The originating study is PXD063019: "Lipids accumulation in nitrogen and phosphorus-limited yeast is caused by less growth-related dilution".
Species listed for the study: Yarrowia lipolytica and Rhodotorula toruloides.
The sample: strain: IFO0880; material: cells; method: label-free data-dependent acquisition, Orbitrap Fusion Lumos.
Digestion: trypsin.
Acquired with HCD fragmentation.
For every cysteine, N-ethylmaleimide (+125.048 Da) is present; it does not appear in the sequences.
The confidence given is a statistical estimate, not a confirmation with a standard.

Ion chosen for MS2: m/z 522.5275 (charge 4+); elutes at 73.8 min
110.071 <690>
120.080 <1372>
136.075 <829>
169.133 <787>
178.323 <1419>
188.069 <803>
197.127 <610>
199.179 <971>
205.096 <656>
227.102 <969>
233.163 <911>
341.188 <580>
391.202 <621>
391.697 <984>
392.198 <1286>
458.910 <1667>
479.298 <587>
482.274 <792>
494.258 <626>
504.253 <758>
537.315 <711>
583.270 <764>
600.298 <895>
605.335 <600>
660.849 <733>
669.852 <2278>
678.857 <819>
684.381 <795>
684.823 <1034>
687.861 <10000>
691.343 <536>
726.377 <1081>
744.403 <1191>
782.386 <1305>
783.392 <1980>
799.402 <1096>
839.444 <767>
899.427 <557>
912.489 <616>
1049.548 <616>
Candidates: {"LNDGTVLPEVHIDFPVGHK": "probable"}
PTMs: none; Molecular formula: C95H147N25O28; Calculated mass: 2086.0847 Da; Error: -1.8 ppm; Share of listed intensity explained: 61%; Bond coverage: 9 of 18; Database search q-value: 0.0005; Measured neutral mass: 2086.081 Da; Termini: one end was not made by the enzyme
Peak identities:
110.071 <690> Imm-H
120.080 <1372> Imm-F
136.075 <829> none
169.133 <787> internal PV-CO
178.323 <1419> none
188.069 <803> none
197.127 <610> internal PV
199.179 <971> none
205.096 <656> none
227.102 <969> internal PE
233.163 <911> none
341.188 <580> y3
391.202 <621> y7-H2O^2
391.697 <984> y7-NH3^2
392.198 <1286> none
458.910 <1667> y12^3
479.298 <587> none
482.274 <792> none
494.258 <626> y18^4
504.253 <758> none
537.315 <711> y5
583.270 <764> b6-NH3
600.298 <895> b6
605.335 <600> none
660.849 <733> none
669.852 <2278> none
678.857 <819> y12-H2O^2
684.381 <795> y6
684.823 <1034> none
687.861 <10000> y12^2
691.343 <536> internal PEVHID
726.377 <1081> none
744.403 <1191> y13^2
782.386 <1305> y7-NH3
783.392 <1980> none
799.402 <1096> y7
839.444 <767> none
899.427 <557> none
912.489 <616> y8
1049.548 <616> y9